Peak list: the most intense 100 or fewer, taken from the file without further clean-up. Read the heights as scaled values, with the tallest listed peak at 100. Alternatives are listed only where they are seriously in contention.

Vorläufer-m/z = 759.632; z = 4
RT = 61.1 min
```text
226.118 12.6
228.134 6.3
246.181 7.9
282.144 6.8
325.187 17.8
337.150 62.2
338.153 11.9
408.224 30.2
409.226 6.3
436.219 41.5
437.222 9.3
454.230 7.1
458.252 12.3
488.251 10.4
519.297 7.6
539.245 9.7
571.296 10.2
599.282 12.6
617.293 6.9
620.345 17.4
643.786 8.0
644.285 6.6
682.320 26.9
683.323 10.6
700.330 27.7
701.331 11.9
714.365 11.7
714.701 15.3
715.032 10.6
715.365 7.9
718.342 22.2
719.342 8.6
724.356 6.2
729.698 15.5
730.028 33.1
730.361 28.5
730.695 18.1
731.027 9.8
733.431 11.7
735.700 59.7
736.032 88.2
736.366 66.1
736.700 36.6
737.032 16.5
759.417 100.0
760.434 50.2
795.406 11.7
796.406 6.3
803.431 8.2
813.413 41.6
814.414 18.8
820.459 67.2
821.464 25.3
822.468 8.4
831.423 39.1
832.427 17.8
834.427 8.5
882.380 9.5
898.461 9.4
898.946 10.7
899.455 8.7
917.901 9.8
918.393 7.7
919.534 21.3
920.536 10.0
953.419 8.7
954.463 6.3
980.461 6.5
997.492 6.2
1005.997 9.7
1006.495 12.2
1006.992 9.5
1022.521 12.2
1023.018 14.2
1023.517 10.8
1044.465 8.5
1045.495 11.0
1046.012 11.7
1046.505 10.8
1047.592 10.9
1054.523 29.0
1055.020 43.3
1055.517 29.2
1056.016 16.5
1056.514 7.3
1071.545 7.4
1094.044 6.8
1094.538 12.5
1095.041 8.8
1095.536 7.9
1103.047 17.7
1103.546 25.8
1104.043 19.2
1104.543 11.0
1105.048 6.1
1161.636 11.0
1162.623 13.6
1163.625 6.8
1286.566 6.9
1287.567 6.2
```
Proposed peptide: EPQVYTLPPSQEEM[Oxidation]TKNQVSLTC[Carbamidomethyl]LVK, 99%
Elemental formula: C131H215N33O45S2; Calculated mass: 3034.4991 Da; Matched intensity: 66%; Backbone bonds with an ion: 15 of 25; Observed mass: 3034.499 Da
Interpreted peaks:
mz,ion
226.12,int PQ
228.13,int QV
246.18,y2
282.14,int PPS
325.19,int PQV
337.15,b3-H2O
338.15,b3-H2O isotope
436.22,b4-H2O
437.22,b4-H2O isotope
454.23,b4
488.25,int PQVY
519.30,y4
539.25,int PPSQE
599.28,b5-H2O
617.29,b5
620.35,y5
700.33,b6-H2O
701.33,b6-H2O isotope
718.34,b6
719.34,b6 isotope
733.43,y6
735.70,y19^3+
736.03,y19^3+ isotope
736.37,y19^3+ 2nd isotope
736.70,y19^3+ 3rd isotope
803.43,y7-NH3
813.41,b7-H2O
814.41,b7-H2O isotope
820.46,y7
821.46,y7 isotope
822.47,y7 2nd isotope
831.42,b7
832.43,b7 isotope
898.46,y15^2+
919.53,y8
920.54,y8 isotope
997.49,y17-NH3^2+
1006.00,y17^2+
1006.50,y17^2+ isotope
1006.99,y17^2+ 2nd isotope
1022.52,y18-CH4SO^2+
1023.02,y18-CH4SO^2+ isotope
1023.52,y18-CH4SO^2+ 2nd isotope
1046.01,y18-NH3^2+
1046.51,y18-NH3^2+ isotope
1047.59,y9
1054.52,y18^2+
1055.02,y18^2+ isotope
1055.52,y18^2+ 2nd isotope
1056.02,y18^2+ 3rd isotope
1094.04,y19-H2O^2+
1094.54,y19-H2O^2+ isotope
1095.04,y19-H2O^2+ 2nd isotope
1095.54,y19-H2O^2+ 3rd isotope
1103.05,y19^2+
1103.55,y19^2+ isotope
1104.04,y19^2+ 2nd isotope
1104.54,y19^2+ 3rd isotope
1161.64,y10

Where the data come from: Sample: Homo sapiens. Sample conditions: material: serum antibodies; extract: desmoglein affinity-purified (bound) fraction; method: LC-MS/MS, Q Exactive Plus. Cleavage enzyme: trypsin. Fragmentation: HCD.